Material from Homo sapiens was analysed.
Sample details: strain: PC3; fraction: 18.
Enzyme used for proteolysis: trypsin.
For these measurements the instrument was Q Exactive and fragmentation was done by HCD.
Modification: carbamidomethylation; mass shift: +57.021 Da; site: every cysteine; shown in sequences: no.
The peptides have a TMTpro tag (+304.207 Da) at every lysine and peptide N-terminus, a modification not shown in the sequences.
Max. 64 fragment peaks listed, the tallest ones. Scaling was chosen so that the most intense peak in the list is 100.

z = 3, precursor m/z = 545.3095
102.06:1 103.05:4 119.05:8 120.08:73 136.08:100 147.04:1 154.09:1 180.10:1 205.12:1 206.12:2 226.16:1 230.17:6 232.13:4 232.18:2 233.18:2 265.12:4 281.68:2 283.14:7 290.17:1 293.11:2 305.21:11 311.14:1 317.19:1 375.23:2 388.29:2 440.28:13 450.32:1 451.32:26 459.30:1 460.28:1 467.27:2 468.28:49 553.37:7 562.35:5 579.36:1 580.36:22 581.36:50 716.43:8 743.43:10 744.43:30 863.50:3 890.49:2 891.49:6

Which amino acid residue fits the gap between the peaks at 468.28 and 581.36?
Peak-to-peak difference 113.08; matches leucine or isoleucine (L/I), residue mass 113.08.

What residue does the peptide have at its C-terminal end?
Lysine [K].

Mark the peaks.
immonium E: 102.06
immonium F: 120.08
immonium Y: 136.08
y1++: 226.16
int. YE-CO: 265.12
y2-H2O++: 281.68
int. YF-CO: 283.14
int. YE: 293.11
cleaved tag: 305.21
int. YF: 311.14
a1+: 440.28
y1+: 451.32
b1+: 468.28
a2+: 553.37
y2-H2O+: 562.35
y2+: 580.36
b2+: 581.36
a3+: 716.43
y3+: 743.43
b3+: 744.43
a4+: 863.50
y4+: 890.49
b4+: 891.49

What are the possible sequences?
YIYFYEK
Estimated confidence: firm

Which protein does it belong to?
Vacuolar protein sorting-associated protein 35 (VPS35, Q96QK1), residues 727 to 733.

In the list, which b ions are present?
b1, b2, b3 and b4.